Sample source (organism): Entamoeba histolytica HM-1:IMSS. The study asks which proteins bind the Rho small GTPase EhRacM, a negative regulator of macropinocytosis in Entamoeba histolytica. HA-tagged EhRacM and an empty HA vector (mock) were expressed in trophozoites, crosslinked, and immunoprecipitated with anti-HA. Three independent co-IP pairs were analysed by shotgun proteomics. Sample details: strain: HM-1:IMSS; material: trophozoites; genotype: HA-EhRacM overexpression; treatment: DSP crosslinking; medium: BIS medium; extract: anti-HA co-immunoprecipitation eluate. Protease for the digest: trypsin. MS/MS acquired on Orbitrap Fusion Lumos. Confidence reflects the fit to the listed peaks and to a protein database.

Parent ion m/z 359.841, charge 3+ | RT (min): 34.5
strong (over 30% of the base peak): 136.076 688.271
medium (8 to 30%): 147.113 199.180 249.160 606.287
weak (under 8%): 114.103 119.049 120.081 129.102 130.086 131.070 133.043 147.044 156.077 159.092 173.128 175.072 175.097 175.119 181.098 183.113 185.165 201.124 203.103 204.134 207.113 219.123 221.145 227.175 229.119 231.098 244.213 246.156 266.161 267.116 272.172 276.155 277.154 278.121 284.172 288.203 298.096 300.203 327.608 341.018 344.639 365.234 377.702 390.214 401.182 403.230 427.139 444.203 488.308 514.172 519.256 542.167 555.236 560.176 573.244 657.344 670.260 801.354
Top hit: YLIDEC(cam)HK [confident, 99%]
PTMs: carbamidomethylation on C6; Explained intensity: 68%; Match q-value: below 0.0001; Organism: Entamoeba histolytica; Order not fixed by the main ion series: Y1-L2
Peak assignments: y1 +K (147.113) | y2 +H (284.172) | y3 +C(cam) (444.203) | y4 +E (573.244) | y5 +D (688.271) | y5++ (344.639) | y6 +I (801.354) | y6++ (401.182) | b2 +YL (277.154) | y1-H2O (129.102) | y1-NH3 (130.086) | y2-H2O (266.161) | y4-H2O (555.236) | y4-H2O++ (278.121) | y5-H2O (670.260) | a2 (249.160) | int. LI-CO (199.180) | int. ID-CO (201.124) | int. LI (227.175) | int. ID (229.119) | int. C(cam)H (298.096) | int. EC(cam)H (427.139) | int. DEC(cam)H (542.167) | Imm-C(cam) (133.043) | Imm-Y (136.076)